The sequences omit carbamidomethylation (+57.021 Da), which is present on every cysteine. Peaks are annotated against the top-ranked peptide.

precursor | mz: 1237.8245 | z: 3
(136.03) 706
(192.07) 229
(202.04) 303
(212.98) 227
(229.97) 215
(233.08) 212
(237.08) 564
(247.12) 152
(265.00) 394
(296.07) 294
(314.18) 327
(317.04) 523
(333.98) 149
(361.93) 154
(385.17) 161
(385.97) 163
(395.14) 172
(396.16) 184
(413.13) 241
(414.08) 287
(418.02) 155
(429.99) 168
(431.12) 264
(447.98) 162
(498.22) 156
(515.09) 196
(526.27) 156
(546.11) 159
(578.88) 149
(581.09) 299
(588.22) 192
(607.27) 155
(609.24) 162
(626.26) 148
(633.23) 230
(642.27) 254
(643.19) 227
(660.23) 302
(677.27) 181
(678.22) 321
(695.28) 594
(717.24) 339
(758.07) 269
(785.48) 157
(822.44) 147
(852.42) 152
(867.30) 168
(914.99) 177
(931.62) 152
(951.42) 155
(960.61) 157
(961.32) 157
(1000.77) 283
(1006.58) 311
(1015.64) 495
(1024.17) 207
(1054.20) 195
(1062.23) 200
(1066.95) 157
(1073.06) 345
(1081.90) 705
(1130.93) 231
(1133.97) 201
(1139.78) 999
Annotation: 136.03 Imm-Y; 237.08 a2; 247.12 b2-18; 265.00 b2; 581.09 b5; 588.22 y5; 678.22 b6-17; 695.28 b6; 717.24 y6; 867.30 y15^2+; 960.61 y17^2+; 1006.58 y27^3+; 1081.90 y19^2+; 1139.78 y20^2+
Putative peptide: YTSNDNPDTVITIDDQGEDEEEREGGDEHDDMA, 90%
Modifications: none | Monoisotopic mass: 3710.4558 Da | Error: -1.1 ppm | Source protein: Periodic tryptophan protein 1 (PWP1, P21304) | Residues: 544-576 | Protein's organism: Saccharomyces cerevisiae | Precursor neutral mass: 3710.452 Da

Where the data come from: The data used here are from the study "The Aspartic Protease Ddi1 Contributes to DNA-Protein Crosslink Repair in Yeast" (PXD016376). The sample was prepared from Saccharomyces cerevisiae. The study asks whether the conserved aspartic protease Ddi1 helps repair DNA-protein crosslinks in budding yeast. Chromatin from yeast lacking WSS1 and DDI1, complemented with either wild-type DDI1 or the protease-dead ddi1-D220A and treated with hydroxyurea, was compared by SILAC proteomics. The sample: material: chromatin fraction. Enzyme used for proteolysis: trypsin. Fragmentation by HCD; spectra measured on Orbitrap Fusion. Low-resolution MS/MS; allow 0.5 m/z on fragment masses.